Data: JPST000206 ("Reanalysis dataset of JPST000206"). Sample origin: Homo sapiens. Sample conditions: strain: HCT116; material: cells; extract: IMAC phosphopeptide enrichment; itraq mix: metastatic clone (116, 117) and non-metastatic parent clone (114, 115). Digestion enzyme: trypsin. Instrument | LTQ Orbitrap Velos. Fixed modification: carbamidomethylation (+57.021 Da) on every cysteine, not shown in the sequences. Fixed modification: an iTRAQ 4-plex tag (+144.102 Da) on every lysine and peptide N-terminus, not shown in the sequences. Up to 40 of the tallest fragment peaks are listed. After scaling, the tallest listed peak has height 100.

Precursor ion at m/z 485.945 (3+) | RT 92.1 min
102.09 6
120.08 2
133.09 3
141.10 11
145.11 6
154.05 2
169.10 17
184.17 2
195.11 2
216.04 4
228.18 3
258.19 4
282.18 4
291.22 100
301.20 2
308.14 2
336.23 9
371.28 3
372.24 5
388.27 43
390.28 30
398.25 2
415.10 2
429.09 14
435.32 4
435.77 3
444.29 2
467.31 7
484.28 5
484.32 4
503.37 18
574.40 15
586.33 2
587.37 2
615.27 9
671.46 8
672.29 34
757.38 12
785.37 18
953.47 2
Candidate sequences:
1. LNY[+79.9663]GIPAIVK (confident, 99%)
Elemental formula: C60[13C]6H111N14[15N]2O18P
Share of listed intensity explained: 73%
Bond coverage: 9 of 9
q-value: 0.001
Protein's organism: Homo sapiens
Observed mass: 1454.813 Da
Interpreted peaks: 141.10 [internal PA-CO]; 145.11 [tag ion]; 169.10 [internal PA]; 216.04 [imm Y(ph)]; 258.19 [b1]; 282.18 [internal IPA]; 291.22 [y1]; 336.23 [y5++]; 372.24 [b2]; 390.28 [y2]; 415.10 [internal NY[+79.9663]G]; 503.37 [y3]; 574.40 [y4]; 615.27 [b3]; 671.46 [y5]; 672.29 [b4]; 757.38 [a5]; 785.37 [b5]; 953.47 [b7]